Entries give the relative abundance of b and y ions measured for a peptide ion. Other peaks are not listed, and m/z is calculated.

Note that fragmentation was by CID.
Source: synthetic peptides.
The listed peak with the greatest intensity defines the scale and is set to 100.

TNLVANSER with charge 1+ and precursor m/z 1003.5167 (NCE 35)
304.162 12 y2
329.182 70 b3
391.194 30 y3
428.250 42 b4
499.287 42 b5
505.237 33 y4
576.274 81 y5
613.330 30 b6
675.342 48 y6
700.362 30 b7
788.426 100 y7
829.405 40 b8
902.469 88 y8

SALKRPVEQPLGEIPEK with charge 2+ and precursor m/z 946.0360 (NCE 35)
373.208 30 y3
486.292 13 y4
556.357 7 b5
570.301 1 y10(2+)
610.362 3 b11(2+)
615.335 3 y5
653.409 3 b6
672.356 16 y6
703.394 13 b13(2+)
746.412 11 y13(2+)
752.478 7 b7
759.936 17 b14(2+)
785.440 3 y7
808.462 7 b15(2+)
810.459 3 y14(2+)
867.001 4 y15(2+)
872.983 22 b16(2+)
881.520 45 b8
882.493 43 y8
902.520 11 y16(2+)
1009.579 20 b9
1010.552 9 y9
1106.632 3 b10
1139.594 3 y10
1219.716 12 b11
1276.737 4 b12
1335.715 12 y12
1405.780 33 b13
1491.817 9 y13
1518.864 100 b14
1619.911 7 y14

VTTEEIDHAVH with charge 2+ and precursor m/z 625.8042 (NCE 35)
201.123 4 b2
255.145 30 y2
302.171 2 b3
326.182 8 y3
410.701 6 y7(2+)
431.214 4 b4
463.241 20 y4
475.222 7 y8(2+)
498.735 6 b9(2+)
525.746 100 y9(2+)
548.269 10 b10(2+)
560.256 14 b5
576.270 55 y10(2+)
578.268 43 y5
673.340 5 b6
691.352 29 y6
788.367 6 b7
820.395 26 y7
925.426 8 b8
949.437 17 y8
996.463 12 b9
1050.485 23 y9
1095.532 86 b10
1151.533 2 y10

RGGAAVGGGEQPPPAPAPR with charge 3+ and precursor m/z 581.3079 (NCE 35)
272.172 1 y2
304.679 2 y6(2+)
342.188 1 b4
353.206 5 y7(2+)
401.732 100 y8(2+)
406.704 11 b10(2+)
413.226 2 b5
440.262 6 y4
465.761 5 y9(2+)
470.733 37 b11(2+)
512.294 8 b6
519.260 18 b12(2+)
558.793 1 y11(2+)
567.786 3 b13(2+)
569.315 6 b7
608.352 5 y6
616.313 1 b14(2+)
626.337 3 b8
651.831 9 b15(2+)
683.358 3 b9
705.404 12 y7
735.876 3 b17(2+)
802.457 35 y8
812.401 6 b10
940.460 36 b11

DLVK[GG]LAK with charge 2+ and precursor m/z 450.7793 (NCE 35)
147.113 12 y1
218.150 23 y2
229.118 70 b2
328.187 26 b3
331.234 25 y3
336.724 41 y5(2+)
342.208 2 b5(2+)
377.727 1 b6(2+)
393.266 51 y6(2+)
570.325 12 b4
573.372 100 y4
672.440 100 y5
683.409 21 b5
754.446 38 b6

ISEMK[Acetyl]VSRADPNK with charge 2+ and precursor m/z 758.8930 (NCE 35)
261.156 2 y2
358.208 32 y3
461.206 2 b4
473.235 1 y4
528.793 1 y9(2+)
544.273 1 y5
580.292 1 b10(2+)
594.314 4 y10(2+)
631.312 3 b5
658.835 2 y11(2+)
700.374 2 y6
702.351 3 y12(2+)
730.380 2 b6
787.406 6 y7
886.474 6 y8
973.514 4 b8
1044.551 5 b9
1056.580 3 y9
1159.578 100 b10
1187.620 1 y10
1256.630 1 b11
1370.673 3 b12